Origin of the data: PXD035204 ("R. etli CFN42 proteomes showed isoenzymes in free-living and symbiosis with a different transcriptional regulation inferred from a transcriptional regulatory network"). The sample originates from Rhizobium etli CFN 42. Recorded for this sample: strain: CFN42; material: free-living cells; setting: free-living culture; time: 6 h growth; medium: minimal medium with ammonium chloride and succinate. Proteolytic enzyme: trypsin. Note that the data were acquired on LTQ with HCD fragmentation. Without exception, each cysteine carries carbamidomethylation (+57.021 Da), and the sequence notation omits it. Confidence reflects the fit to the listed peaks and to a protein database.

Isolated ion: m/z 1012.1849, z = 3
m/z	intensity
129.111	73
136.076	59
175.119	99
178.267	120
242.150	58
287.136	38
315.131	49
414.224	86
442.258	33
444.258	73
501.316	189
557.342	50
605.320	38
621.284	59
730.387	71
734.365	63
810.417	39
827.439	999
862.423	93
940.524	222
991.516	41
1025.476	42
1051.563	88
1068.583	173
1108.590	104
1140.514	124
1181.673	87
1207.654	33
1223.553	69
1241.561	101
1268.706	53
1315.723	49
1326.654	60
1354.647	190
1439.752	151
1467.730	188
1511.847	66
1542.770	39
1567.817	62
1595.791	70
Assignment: RWVYEQYDTLIQGNSLQLPGGDAGVVR (99%)
PTMs: none
Molecular formula: C135H208N38O42
Monoisotopic mass: 3033.5308 Da
Precursor error: +0.7 ppm
Explained intensity: 82%
Bonds covered: 17 of 26
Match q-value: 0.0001
Species: Rhizobium etli
Assignments:
129.111	73	?
136.076	59	imm. Y
175.119	99	y1
178.267	120	?
242.150	58	internal IQ
287.136	38	?
315.131	49	?
414.224	86	y9++
442.258	33	b3
444.258	73	?
501.316	189	y5
557.342	50	?
605.320	38	b4
621.284	59	b9++
730.387	71	y8
734.365	63	b5
810.417	39	y9-NH3
827.439	999	y9
862.423	93	b6
940.524	222	y10
991.516	41	?
1025.476	42	?
1051.563	88	y11-NH3
1068.583	173	y11
1108.590	104	?
1140.514	124	b8
1181.673	87	y12
1207.654	33	?
1223.553	69	b9-H2O
1241.561	101	b9
1268.706	53	y13
1315.723	49	?
1326.654	60	a10
1354.647	190	b10
1439.752	151	y15
1467.730	188	b11
1511.847	66	?
1542.770	39	?
1567.817	62	y16
1595.791	70	b12